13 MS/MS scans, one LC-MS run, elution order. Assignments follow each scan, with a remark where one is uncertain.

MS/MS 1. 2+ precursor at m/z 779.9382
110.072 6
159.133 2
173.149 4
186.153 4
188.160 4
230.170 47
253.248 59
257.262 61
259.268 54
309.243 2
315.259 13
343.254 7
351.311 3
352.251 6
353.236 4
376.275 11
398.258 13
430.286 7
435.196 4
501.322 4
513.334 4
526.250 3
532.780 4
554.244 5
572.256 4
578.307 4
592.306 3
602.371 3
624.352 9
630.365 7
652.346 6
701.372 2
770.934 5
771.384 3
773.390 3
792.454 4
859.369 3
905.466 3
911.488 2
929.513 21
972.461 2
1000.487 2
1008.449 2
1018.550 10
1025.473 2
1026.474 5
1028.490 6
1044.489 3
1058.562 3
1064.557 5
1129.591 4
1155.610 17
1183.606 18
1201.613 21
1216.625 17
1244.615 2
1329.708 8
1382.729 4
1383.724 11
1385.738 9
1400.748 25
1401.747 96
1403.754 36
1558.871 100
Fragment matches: none made
Assignment: no reliable match

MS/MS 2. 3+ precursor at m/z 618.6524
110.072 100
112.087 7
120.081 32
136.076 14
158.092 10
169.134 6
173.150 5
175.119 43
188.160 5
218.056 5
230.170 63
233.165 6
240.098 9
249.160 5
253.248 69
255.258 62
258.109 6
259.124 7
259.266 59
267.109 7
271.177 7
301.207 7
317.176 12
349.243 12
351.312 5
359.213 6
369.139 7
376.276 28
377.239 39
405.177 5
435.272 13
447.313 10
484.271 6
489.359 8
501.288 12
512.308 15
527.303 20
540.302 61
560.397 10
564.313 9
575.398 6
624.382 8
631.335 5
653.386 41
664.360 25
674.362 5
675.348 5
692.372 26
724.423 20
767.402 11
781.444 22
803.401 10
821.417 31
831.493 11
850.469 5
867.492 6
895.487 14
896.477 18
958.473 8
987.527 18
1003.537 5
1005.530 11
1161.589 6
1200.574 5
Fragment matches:
m/z 175.119: y1+ +R
m/z 435.272: y3+ +FL
m/z 564.313: y4+ +E
m/z 692.372: y5+ +Q
m/z 821.417: y6+ +E
m/z 958.473: y7+ +H
m/z 1200.574: y10+ +AGN
m/z 377.239: b1+ +(+229.16)-F
m/z 540.302: b2+ +Y
m/z 653.386: b3+ +L
m/z 724.423: b4+ +A
m/z 781.444: b5+ +G
m/z 895.487: b6+ +N
m/z 1161.589: b8+ +HE
m/z 158.092: y1-NH3+
m/z 271.177: y2-NH3+
m/z 674.362: y5-H2O+
m/z 675.348: y5-NH3+
m/z 803.401: y6-H2O+
m/z 349.243: a1+
m/z 512.308: a2+
m/z 867.492: a6+
m/z 240.098: internal-EQ-H2O
m/z 258.109: internal-EQ
m/z 267.109: internal-HE
m/z 405.177: internal-QEF
m/z 110.072: imm. H
m/z 112.087: imm. R-NH3
m/z 120.081: imm. F
m/z 136.076: imm. Y
m/z 230.170: whole tag
Assignment: (+229.16)-FYLAGNHEQEFLR selected as M+1, good, 85%; (+229.16)-FYLAGN(+0.98)HEQEFLR, speculative, 5%
The 1 Da shift has two readings: isotope or deamidation.
Modified residues: a TMT 6/10/11-plex tag on the N-terminus; Bond coverage: 11 of 12

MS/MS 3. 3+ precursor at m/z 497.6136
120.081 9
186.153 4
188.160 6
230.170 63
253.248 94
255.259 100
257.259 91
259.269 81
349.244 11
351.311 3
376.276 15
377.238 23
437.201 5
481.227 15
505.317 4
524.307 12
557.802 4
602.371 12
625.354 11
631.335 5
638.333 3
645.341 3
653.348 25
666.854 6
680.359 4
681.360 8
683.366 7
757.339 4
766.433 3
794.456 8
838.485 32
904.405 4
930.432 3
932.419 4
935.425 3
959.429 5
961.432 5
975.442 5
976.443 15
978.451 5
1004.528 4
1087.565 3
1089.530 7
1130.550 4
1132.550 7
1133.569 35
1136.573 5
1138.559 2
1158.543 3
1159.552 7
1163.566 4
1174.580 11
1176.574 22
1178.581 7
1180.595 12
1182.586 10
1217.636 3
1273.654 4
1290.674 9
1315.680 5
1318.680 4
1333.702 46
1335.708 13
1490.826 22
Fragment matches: none made
Assignment: unassigned

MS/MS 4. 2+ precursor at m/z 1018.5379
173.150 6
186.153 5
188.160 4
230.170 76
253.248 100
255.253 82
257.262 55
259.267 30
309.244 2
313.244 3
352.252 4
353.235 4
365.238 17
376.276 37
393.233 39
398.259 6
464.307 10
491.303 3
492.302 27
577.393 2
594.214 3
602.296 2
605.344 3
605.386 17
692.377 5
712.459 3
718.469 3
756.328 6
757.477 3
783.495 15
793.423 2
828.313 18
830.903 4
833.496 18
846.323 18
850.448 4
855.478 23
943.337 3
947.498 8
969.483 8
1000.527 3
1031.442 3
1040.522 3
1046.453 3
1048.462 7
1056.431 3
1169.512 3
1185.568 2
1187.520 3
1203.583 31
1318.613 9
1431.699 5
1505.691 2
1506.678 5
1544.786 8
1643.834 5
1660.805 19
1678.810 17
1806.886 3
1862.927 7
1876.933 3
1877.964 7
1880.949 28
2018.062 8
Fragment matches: none made
Assignment: no reliable match

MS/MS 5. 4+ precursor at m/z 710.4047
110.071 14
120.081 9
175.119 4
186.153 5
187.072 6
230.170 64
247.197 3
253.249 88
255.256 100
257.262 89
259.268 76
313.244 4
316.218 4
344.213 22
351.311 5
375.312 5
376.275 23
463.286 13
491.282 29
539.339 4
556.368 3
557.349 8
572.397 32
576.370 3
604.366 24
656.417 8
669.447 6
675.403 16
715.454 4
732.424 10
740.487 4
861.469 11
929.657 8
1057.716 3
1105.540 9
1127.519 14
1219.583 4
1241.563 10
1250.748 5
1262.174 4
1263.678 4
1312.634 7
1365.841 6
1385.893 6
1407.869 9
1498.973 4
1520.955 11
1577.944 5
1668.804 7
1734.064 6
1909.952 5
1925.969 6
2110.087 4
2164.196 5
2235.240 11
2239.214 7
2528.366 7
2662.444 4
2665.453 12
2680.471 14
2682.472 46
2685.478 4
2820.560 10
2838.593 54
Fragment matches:
m/z 376.275: y1+ +K(+229.16)
m/z 572.397: y3+ +PV
m/z 929.657: y4+ +K(+229.16)
m/z 1057.716: y5+ +Q
m/z 1385.893: y8+ +SQI
m/z 1498.973: y9+ +I
m/z 2164.196: y15+
m/z 2235.240: y16+ +A
m/z 344.213: b1+ +(+229.16)-N
m/z 491.282: b2+ +F
m/z 604.366: b3+ +L
m/z 675.403: b4+ +A
m/z 732.424: b5+ +G
m/z 861.469: b6+ +E
m/z 1127.519: b8+ +ED(+21.98)
m/z 1241.563: b9+ +N
m/z 1668.804: b13+
m/z 1909.952: b15+ +IQ
m/z 316.218: a1+
m/z 463.286: a2+
m/z 576.370: a3+
m/z 2838.593: precursor+
m/z 120.081: imm. F
m/z 230.170: whole tag
Assignment: (+229.16)-NFLAGEEDNVISQIQK(+229.16)PVK(+229.16) + a sodium ion in place of a proton (+21.982 Da) (site open), good, 90%

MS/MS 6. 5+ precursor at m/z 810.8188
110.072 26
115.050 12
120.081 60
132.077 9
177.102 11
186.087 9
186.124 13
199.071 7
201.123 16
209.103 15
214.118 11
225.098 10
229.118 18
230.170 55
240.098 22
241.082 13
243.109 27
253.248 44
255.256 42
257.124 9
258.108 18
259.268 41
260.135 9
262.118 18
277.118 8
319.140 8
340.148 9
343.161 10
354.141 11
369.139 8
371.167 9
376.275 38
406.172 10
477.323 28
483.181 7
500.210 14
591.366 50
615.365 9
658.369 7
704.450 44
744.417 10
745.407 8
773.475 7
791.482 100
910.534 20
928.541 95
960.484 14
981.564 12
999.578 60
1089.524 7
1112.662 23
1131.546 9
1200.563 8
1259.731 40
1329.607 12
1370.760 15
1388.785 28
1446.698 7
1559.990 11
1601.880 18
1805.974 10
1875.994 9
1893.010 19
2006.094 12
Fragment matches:
m/z 376.275: y1+ +K(+229.16)
m/z 477.323: y2+ +T
m/z 591.366: y3+ +N
m/z 704.450: y4+ +L
m/z 791.482: y5+ +S
m/z 928.541: y6+ +H
m/z 999.578: y7+ +A
m/z 1112.662: y8+ +L
m/z 1259.731: y9+ +F
m/z 1388.785: y10+ +E
m/z 744.417: y11++ +V
m/z 1601.880: y12+ +N
m/z 1805.974: y14+ +GF
m/z 1893.010: y15+ +S
m/z 2006.094: y16+ +L
m/z 115.050: b2+ +GG
m/z 243.109: b3+ +Q
m/z 371.167: b4+ +Q
m/z 500.210: b5+ +E
m/z 773.475: y5-H2O+
m/z 910.534: y6-H2O+
m/z 981.564: y7-H2O+
m/z 1370.760: y10-H2O+
m/z 1875.994: y15-NH3+
m/z 225.098: b3-H2O+
m/z 354.141: b4-NH3+
m/z 483.181: b5-NH3+
m/z 186.087: internal-GQ
m/z 186.124: internal-NV-CO
m/z 201.123: internal-LS
m/z 209.103: internal-AH
m/z 214.118: internal-NV
m/z 229.118: internal-EV
m/z 240.098: internal-QE-H2O
m/z 257.124: internal-QQ
m/z 258.108: internal-QE
m/z 262.118: internal-FN
m/z 277.118: internal-EF
m/z 319.140: internal-GFN
m/z 343.161: internal-NVE
m/z 406.172: internal-SGFN
m/z 615.365: internal-EQK(+229.16)
m/z 658.369: internal-K(+229.16)EGN
m/z 110.072: imm. H
m/z 120.081: imm. F
m/z 230.170: whole tag
Assignment: GGQQEVESEEQK(+229.16)EGNSVLSGFNVEFLAHSLNTK(+229.16), firm, 99%
Modified residues: a TMT 6/10/11-plex tag on K12 and a TMT 6/10/11-plex tag on K33; Precursor mass error: +4.7 ppm; Bond coverage: 19 of 32

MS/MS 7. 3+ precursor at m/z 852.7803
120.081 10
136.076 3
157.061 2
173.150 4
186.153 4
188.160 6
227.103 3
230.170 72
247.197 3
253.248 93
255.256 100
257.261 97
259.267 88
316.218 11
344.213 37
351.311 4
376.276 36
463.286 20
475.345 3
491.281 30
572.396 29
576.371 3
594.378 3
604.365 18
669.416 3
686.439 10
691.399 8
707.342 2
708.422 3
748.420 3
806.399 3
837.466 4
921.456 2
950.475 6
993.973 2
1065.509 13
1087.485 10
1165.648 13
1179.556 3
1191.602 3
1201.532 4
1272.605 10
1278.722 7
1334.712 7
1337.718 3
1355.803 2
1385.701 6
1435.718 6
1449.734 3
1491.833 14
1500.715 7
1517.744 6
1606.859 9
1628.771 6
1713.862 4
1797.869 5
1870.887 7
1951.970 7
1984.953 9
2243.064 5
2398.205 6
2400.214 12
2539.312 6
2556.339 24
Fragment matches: none made
Assignment: no confident match

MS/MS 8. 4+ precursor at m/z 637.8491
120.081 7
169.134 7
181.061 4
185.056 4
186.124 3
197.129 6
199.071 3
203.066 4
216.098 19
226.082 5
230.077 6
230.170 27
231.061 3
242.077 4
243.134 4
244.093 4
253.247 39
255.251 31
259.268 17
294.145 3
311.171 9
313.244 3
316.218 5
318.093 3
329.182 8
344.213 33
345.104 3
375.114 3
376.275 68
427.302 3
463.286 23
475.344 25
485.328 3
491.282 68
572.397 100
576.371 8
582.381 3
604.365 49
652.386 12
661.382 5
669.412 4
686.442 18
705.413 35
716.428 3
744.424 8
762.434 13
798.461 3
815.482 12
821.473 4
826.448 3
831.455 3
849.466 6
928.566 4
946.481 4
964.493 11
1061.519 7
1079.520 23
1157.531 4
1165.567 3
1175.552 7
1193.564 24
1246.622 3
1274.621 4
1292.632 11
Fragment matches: none made
Assignment: none found

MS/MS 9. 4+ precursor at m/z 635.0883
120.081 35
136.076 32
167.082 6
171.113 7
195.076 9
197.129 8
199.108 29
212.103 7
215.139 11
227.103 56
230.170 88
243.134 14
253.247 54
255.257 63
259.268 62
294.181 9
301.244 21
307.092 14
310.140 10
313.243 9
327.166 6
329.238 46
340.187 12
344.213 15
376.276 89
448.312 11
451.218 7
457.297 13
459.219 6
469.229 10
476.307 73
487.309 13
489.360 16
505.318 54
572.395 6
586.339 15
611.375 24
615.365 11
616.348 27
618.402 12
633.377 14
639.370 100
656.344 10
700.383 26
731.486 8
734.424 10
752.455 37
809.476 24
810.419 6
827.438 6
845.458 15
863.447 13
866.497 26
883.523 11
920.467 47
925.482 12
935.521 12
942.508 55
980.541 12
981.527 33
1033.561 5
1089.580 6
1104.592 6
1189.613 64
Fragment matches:
m/z 376.276: y1+ +K(+229.16)
m/z 505.318: y2+ +E
m/z 633.377: y3+ +Q
m/z 734.424: y4+ +T
m/z 845.458: y5+ +E(-18.01)
m/z 942.508: y6+ +P
m/z 1089.580: y7+ +F
m/z 329.238: b1+ +(+229.16)-V
m/z 476.307: b2+ +F
m/z 639.370: b3+ +Y
m/z 752.455: b4+ +L
m/z 809.476: b5+ +G
m/z 866.497: b6+ +G
m/z 980.541: b7+ +N
m/z 487.309: y2-H2O+
m/z 615.365: y3-H2O+
m/z 616.348: y3-NH3+
m/z 827.438: y5-H2O+
m/z 925.482: y6-NH3+
m/z 1189.613: b9-NH3+
m/z 301.244: a1+
m/z 448.312: a2+
m/z 611.375: a3+
m/z 171.113: internal-LG
m/z 199.108: internal-PE-CO
m/z 212.103: internal-NP
m/z 215.139: internal-EI-CO
m/z 227.103: internal-PE
m/z 243.134: internal-EI
m/z 310.140: internal-PE(-18.01)T
m/z 340.187: internal-PEI
m/z 469.229: internal-PEIE
m/z 120.081: imm. F
m/z 136.076: imm. Y
m/z 230.170: whole tag
Assignment: (+229.16)-VFYLGGNPEIEFPE(-18.01)TQEK(+229.16), fair, 70%; (+229.16)-VFYLGGNPEIEFPET(-18.01)QEK(+229.16), speculative, 15%
These differ only in where the modification sits.

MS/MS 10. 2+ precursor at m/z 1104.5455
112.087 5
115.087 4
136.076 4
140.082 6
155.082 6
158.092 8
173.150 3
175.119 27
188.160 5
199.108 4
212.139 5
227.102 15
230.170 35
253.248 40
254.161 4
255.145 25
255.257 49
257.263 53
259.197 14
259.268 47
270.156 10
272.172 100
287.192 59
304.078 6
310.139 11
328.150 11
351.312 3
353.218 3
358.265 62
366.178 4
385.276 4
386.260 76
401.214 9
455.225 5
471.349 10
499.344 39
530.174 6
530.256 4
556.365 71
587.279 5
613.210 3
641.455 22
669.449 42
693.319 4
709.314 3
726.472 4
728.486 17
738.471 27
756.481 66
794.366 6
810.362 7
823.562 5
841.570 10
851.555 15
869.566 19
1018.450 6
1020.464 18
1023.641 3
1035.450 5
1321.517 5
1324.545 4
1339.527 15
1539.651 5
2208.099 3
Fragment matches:
m/z 175.119: y1+ +R
m/z 272.172: y2+ +P
m/z 401.214: y3+ +E
m/z 530.256: y4+ +E
m/z 693.319: y5+ +Y
m/z 794.366: y6+ +T
m/z 1020.464: y8+ +PE
m/z 1339.527: y11+ +P[+15.9949]GC[+45.9877]
m/z 1539.651: y13+ +SL
m/z 287.192: b1+ +[+229.1629]-G
m/z 386.260: b2+ +V
m/z 499.344: b3+ +L
m/z 556.365: b4+ +G
m/z 669.449: b5+ +L
m/z 756.481: b6+ +S
m/z 869.566: b7+ +L
m/z 158.092: y1-NH3+
m/z 254.161: y2-H2O+
m/z 255.145: y2-NH3+
m/z 1321.517: y11-H2O+
m/z 738.471: b6-H2O+
m/z 851.555: b7-H2O+
m/z 259.197: a1+
m/z 358.265: a2+
m/z 471.349: a3+
m/z 641.455: a5+
m/z 728.486: a6+
m/z 841.570: a7+
m/z 2208.099: precursor+
m/z 199.108: internal-PE-CO
m/z 227.102: internal-PE
m/z 304.078: internal-GC[+45.9877]P
m/z 310.139: internal-PET-H2O
m/z 328.150: internal-PET
m/z 112.087: imm. R-NH3
m/z 136.076: imm. Y
m/z 230.170: whole tag
Assignment: [+229.1629]-GVLGLSLP[+15.9949]GC[+45.9877]PETYEEPR, speculative, 35%; anything else, fair, 65%

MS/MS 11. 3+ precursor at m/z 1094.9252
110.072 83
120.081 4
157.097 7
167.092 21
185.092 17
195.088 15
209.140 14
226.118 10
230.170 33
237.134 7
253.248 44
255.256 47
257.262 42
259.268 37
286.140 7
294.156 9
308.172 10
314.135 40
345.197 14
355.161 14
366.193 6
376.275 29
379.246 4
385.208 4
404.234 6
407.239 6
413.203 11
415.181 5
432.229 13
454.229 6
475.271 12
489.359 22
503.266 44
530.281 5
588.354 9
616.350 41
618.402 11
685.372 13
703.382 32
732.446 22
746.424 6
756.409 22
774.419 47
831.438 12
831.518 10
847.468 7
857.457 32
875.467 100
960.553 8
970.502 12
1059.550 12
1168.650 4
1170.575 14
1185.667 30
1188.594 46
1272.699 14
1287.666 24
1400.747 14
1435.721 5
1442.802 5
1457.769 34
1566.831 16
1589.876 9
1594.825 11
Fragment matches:
m/z 376.275: y1+ +K(+229.16)
m/z 489.359: y2+ +L
m/z 618.402: y3+ +E
m/z 732.446: y4+ +N
m/z 831.518: y5+ +V
m/z 960.553: y6+ +E
m/z 1185.667: y8+ +PQ
m/z 1272.699: y9+ +S
m/z 1442.802: y11+ +GL
m/z 1589.876: y12+ +F
m/z 345.197: b1+ +(+229.16)-D
m/z 432.229: b2+ +S
m/z 503.266: b3+ +A
m/z 616.350: b4+ +I
m/z 703.382: b5+ +S
m/z 774.419: b6+ +A
m/z 875.467: b7+ +T
m/z 1059.550: b9+ +P(+15.99)A
m/z 1188.594: b10+ +E
m/z 1287.666: b11+ +V
m/z 1400.747: b12+ +L
m/z 1457.769: b13+ +G
m/z 1594.825: b14+ +H
m/z 1168.650: y8-NH3+
m/z 685.372: b5-H2O+
m/z 756.409: b6-H2O+
m/z 857.457: b7-H2O+
m/z 970.502: b8-H2O+
m/z 1170.575: b10-H2O+
m/z 404.234: a2+
m/z 475.271: a3+
m/z 588.354: a4+
m/z 746.424: a6+
m/z 847.468: a7+
m/z 1566.831: a14+
m/z 157.097: internal-P(+15.99)A-CO
m/z 167.092: internal-GH-CO
m/z 185.092: internal-P(+15.99)A
m/z 195.088: internal-GH
m/z 209.140: internal-HV-CO
m/z 226.118: internal-PQ
m/z 237.134: internal-HV
m/z 286.140: internal-ATP(+15.99)
m/z 294.156: internal-GHV
m/z 308.172: internal-LGH
m/z 314.135: internal-P(+15.99)AE
m/z 355.161: internal-PQE
m/z 407.239: internal-VLGH
m/z 413.203: internal-P(+15.99)AEV
m/z 415.181: internal-TP(+15.99)AE
m/z 454.229: internal-PQEV
m/z 110.072: imm. H
m/z 120.081: imm. F
m/z 230.170: whole tag
Assignment: (+229.16)-DSAISATP(+15.99)AEVLGHVFGLSPQEVNELK(+229.16), fair, 75%; anything else, speculative, 25%

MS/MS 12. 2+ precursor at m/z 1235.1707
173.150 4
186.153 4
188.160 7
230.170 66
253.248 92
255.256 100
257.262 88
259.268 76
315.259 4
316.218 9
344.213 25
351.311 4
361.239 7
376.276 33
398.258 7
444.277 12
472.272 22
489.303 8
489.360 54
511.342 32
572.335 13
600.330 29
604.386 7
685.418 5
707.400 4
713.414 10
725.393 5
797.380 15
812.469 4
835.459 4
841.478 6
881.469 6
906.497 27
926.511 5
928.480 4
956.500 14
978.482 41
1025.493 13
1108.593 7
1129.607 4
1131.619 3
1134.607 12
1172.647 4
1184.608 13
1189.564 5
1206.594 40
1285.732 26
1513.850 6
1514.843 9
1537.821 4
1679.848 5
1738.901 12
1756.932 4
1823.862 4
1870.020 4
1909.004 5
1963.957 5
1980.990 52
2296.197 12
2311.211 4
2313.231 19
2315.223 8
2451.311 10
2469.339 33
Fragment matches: none made
Assignment: no peptide assigned

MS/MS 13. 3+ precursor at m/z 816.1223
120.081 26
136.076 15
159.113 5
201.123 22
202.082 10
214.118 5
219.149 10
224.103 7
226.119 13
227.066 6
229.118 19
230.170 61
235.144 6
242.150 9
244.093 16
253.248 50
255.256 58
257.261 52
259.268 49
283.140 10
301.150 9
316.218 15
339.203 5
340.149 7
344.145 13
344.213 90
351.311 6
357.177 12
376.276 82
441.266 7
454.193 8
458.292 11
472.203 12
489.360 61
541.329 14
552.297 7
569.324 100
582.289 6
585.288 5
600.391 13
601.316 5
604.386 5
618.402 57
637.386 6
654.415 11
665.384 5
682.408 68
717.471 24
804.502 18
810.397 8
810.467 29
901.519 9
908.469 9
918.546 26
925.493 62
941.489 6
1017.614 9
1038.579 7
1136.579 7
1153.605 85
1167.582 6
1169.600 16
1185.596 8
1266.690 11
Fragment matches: none made
Assignment: no peptide assigned

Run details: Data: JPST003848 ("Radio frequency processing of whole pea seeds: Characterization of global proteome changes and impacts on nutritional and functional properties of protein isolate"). Origin (species): Lathyrus oleraceus subsp. oleraceus. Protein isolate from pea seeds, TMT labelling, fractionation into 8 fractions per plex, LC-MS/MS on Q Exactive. Sample conditions: material: seed protein isolate. The digesting enzyme was trypsin. Instrument | Q Exactive.